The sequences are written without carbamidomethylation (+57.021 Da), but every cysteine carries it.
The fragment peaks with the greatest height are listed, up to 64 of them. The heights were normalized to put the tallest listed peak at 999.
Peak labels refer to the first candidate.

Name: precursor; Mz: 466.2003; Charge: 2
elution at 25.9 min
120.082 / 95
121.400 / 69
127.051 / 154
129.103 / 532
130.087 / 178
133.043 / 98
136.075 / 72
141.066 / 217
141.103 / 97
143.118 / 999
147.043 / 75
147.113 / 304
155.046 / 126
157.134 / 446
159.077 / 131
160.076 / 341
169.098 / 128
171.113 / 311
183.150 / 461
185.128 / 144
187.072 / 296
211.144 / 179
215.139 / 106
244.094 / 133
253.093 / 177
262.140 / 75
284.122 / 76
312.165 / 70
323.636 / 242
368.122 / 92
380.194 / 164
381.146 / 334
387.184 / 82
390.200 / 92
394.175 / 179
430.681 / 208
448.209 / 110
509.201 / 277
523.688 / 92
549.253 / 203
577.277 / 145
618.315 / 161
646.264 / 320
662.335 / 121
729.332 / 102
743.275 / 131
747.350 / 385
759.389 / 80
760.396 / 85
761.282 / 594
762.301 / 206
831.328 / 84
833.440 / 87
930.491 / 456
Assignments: 147.113: y1 +K, 394.175: y3 +SC, 509.201: y4 +D, 646.264: y5 +H, 323.636: y5²⁺, 761.282: y6 +D, 381.146: y6²⁺, 430.681: y7²⁺ +V, 171.113: b2 +AV, 129.103: y1-H2O, 130.087: y1-NH3, 743.275: y6-H2O, 143.118: a2, 368.122: internal DHD, 133.043: C(cam) immonium
Peptide call: AVDHDSCK
How sure: 99%
Close rivals: nothing close
Modifications: only the fixed ones | Molecular formula: C36H58N12O15S | Calculated monoisotopic mass: 930.3865 Da | Precursor mass error: -0.5 ppm | Bond coverage: 6 of 7 | Source protein: DNA, SC005 (AO090005001384, Q2UQ56) | Residues: 202-209 | Protein's organism: Aspergillus oryzae | Specificity: one end was not made by the enzyme | Order not fixed by the main ion series: S6-C7

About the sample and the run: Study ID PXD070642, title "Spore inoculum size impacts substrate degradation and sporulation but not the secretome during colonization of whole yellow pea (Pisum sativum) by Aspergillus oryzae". The study covers Lathyrus oleraceus and Aspergillus oryzae RIB40. Sample conditions: material: aqueous extract of colonized pea; time: 7 days; medium: whole yellow pea (solid-state fermentation). enzyme=trypsin. The experiment used Orbitrap Exploris 480 as its mass spectrometer.